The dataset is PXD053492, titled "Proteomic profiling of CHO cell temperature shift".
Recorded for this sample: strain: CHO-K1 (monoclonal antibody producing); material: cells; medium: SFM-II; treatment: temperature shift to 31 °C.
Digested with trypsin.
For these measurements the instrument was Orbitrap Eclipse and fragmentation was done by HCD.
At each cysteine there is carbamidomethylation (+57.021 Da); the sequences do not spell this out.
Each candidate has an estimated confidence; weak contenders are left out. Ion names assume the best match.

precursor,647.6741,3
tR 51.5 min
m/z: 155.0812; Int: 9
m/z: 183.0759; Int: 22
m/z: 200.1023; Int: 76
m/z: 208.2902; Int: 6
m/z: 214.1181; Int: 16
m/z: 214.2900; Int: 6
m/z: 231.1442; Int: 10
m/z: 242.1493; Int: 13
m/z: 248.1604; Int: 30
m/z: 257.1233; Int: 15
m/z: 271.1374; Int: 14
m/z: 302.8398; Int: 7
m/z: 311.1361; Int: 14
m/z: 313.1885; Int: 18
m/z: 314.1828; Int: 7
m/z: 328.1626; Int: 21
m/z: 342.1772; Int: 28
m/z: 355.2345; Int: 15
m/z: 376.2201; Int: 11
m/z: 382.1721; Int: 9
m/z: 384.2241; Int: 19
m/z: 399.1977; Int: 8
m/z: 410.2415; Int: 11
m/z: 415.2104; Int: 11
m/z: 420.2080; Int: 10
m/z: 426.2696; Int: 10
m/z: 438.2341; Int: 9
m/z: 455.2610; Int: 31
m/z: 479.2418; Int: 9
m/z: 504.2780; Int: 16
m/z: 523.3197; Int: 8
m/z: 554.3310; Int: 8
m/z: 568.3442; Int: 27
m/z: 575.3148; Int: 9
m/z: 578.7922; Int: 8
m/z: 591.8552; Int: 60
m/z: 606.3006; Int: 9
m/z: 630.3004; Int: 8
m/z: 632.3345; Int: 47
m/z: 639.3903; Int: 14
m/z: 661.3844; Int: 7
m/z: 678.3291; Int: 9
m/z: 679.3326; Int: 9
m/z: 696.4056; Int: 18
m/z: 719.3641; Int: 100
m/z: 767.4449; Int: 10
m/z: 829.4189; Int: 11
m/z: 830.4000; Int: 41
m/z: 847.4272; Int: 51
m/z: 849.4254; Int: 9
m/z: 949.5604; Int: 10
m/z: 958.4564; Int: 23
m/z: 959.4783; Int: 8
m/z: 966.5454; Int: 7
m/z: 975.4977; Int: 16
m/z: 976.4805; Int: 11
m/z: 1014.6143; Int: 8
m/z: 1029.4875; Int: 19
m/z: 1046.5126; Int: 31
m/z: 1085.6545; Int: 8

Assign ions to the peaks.
248.1604 y2, 376.2201 y3, 504.2780 y4, 575.3148 y5, 632.3345 y6, 719.3641 y7, 847.4272 y8, 975.4977 y9, 1046.5126 y10, 214.1181 b3, 342.1772 b4, 455.2610 b5, 568.3442 b6, 696.4056 b7, 767.4449 b8, 966.5454 b10, 829.4189 y8-H2O, 830.4000 y8-NH3, 415.2104 y8-H2O++, 958.4564 y9-NH3, 479.2418 y9-H2O++, 1029.4875 y10-NH3, 578.7922 y11-H2O++, 678.3291 y13-H2O++, 438.2341 b5-NH3, 314.1828 a4, 200.1023 int AQ, 242.1493 int QL, 257.1233 int QQ, 313.1885 int AQL, 328.1626 int QAQ, 355.2345 int QLL, 384.2241 int AAQL, 399.1977 int QAQA, 426.2696 int AQLL

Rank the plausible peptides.
AAAQLLQAQAQQSGAQQTK, near certain

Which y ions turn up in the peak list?
y2, y3, y4, y5, y6, y7, y8, y9 and y10.

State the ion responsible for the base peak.
That peak, m/z 719.3641, is y7: the last 7 residues (SGAQQTK), charge 1+.

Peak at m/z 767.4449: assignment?
What appears at m/z 767.4449 is b8, namely the first 8 residues (AAAQLLQA), charge 1+.